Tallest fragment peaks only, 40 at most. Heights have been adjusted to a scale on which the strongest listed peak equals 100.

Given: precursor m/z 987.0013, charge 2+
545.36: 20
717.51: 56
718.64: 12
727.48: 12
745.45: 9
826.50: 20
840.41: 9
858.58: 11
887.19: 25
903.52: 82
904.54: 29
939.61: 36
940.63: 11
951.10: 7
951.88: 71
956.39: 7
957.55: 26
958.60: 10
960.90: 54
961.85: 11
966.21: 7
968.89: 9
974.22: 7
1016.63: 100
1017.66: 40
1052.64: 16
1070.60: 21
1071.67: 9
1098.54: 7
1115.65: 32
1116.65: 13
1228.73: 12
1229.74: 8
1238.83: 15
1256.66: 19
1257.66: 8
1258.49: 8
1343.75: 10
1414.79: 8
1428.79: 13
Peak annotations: y8 = 1016.63, y7 = 903.52, y6 = 717.51, y8 iso1 = 1017.66, b10-H2O = 939.61, y9 = 1115.65, y7 iso1 = 904.54, b10 = 957.55, y16²⁺ = 887.19, b11 = 1070.60, y5 = 545.36, b12 = 1256.66, b11-H2O = 1052.64, y9 iso1 = 1116.65, b13 = 1428.79, y6 iso1 = 718.64, b8-H2O = 727.48, y10 = 1228.73, b10-H2O iso1 = 940.63, b9 = 858.58, y11 = 1343.75, b10 iso1 = 958.60, b9-H2O = 840.41, b8 = 745.45, b11 iso1 = 1071.67, b12 iso1 = 1257.66, y12 = 1414.79, y10 iso1 = 1229.74, y9-NH3 = 1098.54
Possible peptides:
* ISVGSDADLVIWD(cam)PDSVK: highly likely, 90%
PTMs: carbamidomethylation on D13
Explained intensity: 75%
Bonds covered: 9 of 17
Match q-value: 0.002

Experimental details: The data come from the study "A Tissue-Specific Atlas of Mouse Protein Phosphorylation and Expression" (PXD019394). The sample is from Mus musculus. Experimental condition: run type: fraction series; material: brain; extract: whole proteome, in-gel tryptic digest; fraction: 7. Protein digestion was performed with trypsin. Which instrument and fragmentation? LTQ Orbitrap and CID. Fragment m/z values are accurate only to about 0.5.